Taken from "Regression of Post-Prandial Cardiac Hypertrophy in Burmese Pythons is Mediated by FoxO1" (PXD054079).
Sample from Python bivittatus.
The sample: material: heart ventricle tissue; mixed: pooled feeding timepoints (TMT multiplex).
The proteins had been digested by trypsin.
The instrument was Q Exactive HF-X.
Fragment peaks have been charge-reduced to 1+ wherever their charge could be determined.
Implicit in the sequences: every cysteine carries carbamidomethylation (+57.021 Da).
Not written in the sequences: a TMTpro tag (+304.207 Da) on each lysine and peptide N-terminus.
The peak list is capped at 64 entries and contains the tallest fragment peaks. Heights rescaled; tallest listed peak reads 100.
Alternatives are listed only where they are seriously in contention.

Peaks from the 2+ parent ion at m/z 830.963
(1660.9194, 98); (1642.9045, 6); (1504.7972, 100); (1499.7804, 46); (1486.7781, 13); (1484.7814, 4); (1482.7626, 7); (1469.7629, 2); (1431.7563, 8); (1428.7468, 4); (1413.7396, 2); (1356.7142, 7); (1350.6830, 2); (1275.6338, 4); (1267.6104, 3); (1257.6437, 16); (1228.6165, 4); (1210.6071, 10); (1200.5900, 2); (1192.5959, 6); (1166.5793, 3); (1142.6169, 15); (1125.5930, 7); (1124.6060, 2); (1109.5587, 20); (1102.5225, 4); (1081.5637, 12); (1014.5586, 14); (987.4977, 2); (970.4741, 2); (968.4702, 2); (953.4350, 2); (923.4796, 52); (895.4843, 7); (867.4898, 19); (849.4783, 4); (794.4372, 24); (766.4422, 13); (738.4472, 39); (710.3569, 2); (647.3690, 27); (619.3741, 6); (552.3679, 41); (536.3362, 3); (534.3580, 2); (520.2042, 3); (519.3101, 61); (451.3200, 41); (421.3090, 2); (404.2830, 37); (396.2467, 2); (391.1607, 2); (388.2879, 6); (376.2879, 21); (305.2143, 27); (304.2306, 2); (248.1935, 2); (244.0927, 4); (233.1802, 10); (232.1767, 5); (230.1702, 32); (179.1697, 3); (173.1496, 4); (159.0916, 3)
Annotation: 451.3200 y1 +K, 552.3679 y2 +T, 738.4472 y3 +W, 867.4898 y4 +E, 1014.5586 y5 +F, 1142.6169 y6 +Q, 1257.6437 y7 +D, 404.2830 b1 +V, 519.3101 b2 +D, 647.3690 b3 +Q, 794.4372 b4 +F, 923.4796 b5 +E, 1109.5587 b6 +W, 1210.6071 b7 +T, 534.3580 y2-H2O, 849.4783 y4-H2O, 1124.6060 y6-H2O, 1125.5930 y6-NH3, 1192.5959 b7-H2O, 376.2879 a1, 619.3741 a3, 766.4422 a4, 895.4843 a5, 1081.5637 a6, 1660.9194 p, 244.0927 internal DQ, 391.1607 internal DQF, 520.2042 internal DQFE, 159.0916 immonium W, 305.2143 tag ion
Leading candidate: VDQFEWTK
Confidence in the match: 99%
Share of listed intensity explained: 68%
Cleavages seen: 7 of 7
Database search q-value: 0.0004
Protein match: Titin (TTN, A0A9F5I8Y1)
Residues: 29368-29375
Neutral mass: 1659.911 Da